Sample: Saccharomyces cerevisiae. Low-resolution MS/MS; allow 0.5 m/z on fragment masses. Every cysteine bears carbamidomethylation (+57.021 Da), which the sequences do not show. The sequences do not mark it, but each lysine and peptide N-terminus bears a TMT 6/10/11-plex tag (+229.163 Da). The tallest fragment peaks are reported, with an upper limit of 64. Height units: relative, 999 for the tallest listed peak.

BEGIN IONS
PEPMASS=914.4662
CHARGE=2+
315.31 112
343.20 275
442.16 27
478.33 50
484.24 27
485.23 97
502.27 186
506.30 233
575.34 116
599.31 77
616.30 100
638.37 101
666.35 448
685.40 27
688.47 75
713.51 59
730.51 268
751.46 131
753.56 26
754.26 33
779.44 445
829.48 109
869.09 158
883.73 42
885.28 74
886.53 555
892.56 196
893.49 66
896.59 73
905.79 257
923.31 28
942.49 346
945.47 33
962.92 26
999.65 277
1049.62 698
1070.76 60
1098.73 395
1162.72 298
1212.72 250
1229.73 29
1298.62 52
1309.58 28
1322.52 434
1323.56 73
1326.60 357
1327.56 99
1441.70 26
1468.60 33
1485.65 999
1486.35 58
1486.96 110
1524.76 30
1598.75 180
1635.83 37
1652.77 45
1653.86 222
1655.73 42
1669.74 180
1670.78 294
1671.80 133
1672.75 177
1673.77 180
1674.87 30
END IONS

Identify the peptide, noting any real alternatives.
IYCIYGVNNPTER, 0.99

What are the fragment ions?
y12 at 1485.65 | y9 at 1049.62 | y8 at 886.53 | b3 at 666.35 | b4 at 779.44 | y11 at 1322.52 | b7 at 1098.73 | b9 at 1326.60 | b5 at 942.49 | y10 at 1162.72 | b6 at 999.65 | b1 at 343.20 | y6 at 730.51 | p-18^2 at 905.79 | b8 at 1212.72 | b2 at 506.30 | b12 at 1653.86 | y4 at 502.27 | a4 at 751.46 | a1 at 315.31 | y7 at 829.48 | a3 at 638.37 | y5 at 616.30 | b9 iso1 at 1327.56 | y4-17 at 485.23 | y5-17 at 599.31 | y11 iso1 at 1323.56 | y6-17 at 713.51 | a9 at 1298.62 | a2 at 478.33 | b12-18 at 1635.83 | y12-17 at 1468.60 | b11 at 1524.76 | b9-17 at 1309.58 | y4-18 at 484.24